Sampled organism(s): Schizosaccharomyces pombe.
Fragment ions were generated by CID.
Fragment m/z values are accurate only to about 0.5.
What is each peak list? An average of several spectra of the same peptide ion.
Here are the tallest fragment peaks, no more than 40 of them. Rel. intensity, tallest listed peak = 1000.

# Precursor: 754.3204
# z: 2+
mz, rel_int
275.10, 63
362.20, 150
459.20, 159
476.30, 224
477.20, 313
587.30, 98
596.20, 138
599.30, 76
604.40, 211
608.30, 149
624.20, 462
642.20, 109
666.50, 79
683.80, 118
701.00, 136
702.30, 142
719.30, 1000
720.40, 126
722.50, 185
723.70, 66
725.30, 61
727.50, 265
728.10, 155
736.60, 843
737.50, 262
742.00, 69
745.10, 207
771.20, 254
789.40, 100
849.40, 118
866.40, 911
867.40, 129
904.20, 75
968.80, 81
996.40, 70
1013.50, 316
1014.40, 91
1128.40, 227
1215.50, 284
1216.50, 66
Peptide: EYSDFFDQNSQK, probability 99%
Formula: C66H90N16O25 | Matched intensity: 66% | From protein: V-type proton ATPase subunit d (vma6, O13753) | Protein positions: 269-280 | Protein's organism: Schizosaccharomyces pombe | Residues the ladder does not order: E1-Y2, S3-D4, S10-K12
Marked peaks:
y3 362.20
y4-NH3 459.20
y4 476.30
b4-H2O 477.20
y5-NH3 587.30
y10-H2O^2 599.30
y5 604.40
y10^2 608.30
b5-H2O 624.20
b5 642.20
y6-NH3 702.30
y6 719.30
y6 iso1 720.40
b6-H2O 771.20
b6 789.40
y7-NH3 849.40
y7 866.40
y7 iso1 867.40
b7 904.20
y8-NH3 996.40
y8 1013.50
y9 or b9-H2O 1128.40
y10 1215.50